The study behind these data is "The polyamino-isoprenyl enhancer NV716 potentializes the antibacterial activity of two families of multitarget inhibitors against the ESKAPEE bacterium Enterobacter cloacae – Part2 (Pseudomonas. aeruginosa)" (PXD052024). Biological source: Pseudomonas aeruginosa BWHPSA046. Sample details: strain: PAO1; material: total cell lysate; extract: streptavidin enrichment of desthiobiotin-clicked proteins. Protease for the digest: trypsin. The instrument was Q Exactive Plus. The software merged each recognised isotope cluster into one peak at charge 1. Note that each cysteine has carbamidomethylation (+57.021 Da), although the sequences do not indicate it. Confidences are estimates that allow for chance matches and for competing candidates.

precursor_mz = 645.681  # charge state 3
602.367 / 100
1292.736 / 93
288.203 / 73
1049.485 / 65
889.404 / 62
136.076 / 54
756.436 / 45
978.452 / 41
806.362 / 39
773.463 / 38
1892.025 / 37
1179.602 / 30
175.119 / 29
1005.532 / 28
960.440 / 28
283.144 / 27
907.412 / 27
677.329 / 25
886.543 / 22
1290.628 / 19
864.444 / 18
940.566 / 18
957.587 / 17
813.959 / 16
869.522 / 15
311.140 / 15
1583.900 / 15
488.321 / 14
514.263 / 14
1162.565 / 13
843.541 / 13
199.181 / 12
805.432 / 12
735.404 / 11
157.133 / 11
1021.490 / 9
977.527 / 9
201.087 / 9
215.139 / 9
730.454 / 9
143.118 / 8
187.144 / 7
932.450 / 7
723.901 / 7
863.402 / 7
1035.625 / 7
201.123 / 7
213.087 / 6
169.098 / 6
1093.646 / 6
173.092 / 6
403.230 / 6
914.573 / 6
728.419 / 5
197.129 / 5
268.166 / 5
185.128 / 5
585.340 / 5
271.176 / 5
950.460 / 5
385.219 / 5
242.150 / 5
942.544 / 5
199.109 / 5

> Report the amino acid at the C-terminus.
Arginine (R)

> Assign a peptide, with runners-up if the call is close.
RLDEYETAALK(+43.01)NSILR 0.90

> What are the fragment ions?
Y immonium at 136.076, AL-28 internal at 157.133, TA internal at 173.092, y1 at 175.119, AL internal at 185.128, SI internal at 201.123, y2-17 at 271.176, y2 at 288.203, b3 at 385.219, y4 at 488.321, b4 at 514.263, y5-17 at 585.340, y5 at 602.367, b5 at 677.329, y6-17 at 756.436, y6 at 773.463, b6 at 806.362, y7-17 at 869.522, y7 at 886.543, b7-18 at 889.404, b7 at 907.412, y8-17 at 940.566, a8 at 950.460, y8 at 957.587, b8-18 at 960.440, b8 at 978.452, a9 at 1021.490, b9 at 1049.485, b10 at 1162.565

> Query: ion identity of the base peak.
m/z 602.367 corresponds to y5, i.e. the last 5 residues (NSILR), charge 1+.

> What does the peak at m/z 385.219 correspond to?
m/z 385.219 is identified as b3, representing the first 3 residues (RLD), charge 1+.

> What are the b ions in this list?
b3, b4, b5, b6, b7, b8, b9 and b10.